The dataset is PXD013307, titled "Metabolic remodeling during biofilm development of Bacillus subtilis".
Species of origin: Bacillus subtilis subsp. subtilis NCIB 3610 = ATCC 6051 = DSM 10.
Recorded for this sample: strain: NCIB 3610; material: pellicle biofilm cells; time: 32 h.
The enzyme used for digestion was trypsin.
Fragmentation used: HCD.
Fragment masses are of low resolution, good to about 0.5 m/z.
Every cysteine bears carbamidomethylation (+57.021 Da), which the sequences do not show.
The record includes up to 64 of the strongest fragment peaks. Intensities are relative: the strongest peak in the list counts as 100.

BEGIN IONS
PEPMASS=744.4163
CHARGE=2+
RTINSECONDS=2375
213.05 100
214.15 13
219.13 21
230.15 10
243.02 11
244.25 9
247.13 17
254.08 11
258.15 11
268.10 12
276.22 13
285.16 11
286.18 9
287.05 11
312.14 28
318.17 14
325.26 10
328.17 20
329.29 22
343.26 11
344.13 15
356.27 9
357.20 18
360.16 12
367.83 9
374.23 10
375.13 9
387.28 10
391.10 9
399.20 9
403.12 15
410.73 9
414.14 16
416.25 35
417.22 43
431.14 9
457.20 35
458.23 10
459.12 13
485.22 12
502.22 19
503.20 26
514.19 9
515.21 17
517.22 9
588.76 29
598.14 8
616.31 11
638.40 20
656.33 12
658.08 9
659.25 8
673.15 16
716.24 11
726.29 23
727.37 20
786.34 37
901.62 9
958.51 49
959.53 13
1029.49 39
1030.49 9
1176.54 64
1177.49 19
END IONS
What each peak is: 457.20 -> y4, 673.15 -> y6 +TD, 786.34 -> y7 +L, 958.51 -> y9 +GD, 1029.49 -> y10 +A, 515.21 -> y10 2+, 1176.54 -> y11 +F, 588.76 -> y11 2+, 638.40 -> y12 2+ +V, 213.05 -> b2 +VL, 312.14 -> b3 +V, 459.12 -> b4 +F, 431.14 -> a4, 502.22 -> a5, 458.23 -> y4 isotope, 959.53 -> y9 isotope, 1030.49 -> y10 isotope, 1177.49 -> y11 isotope
Putative peptide: VLVFAGDLTDRGPK, probability 99%
Mods: none
Intensity explained: 45%
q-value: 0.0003
Taxon: Bacillus subtilis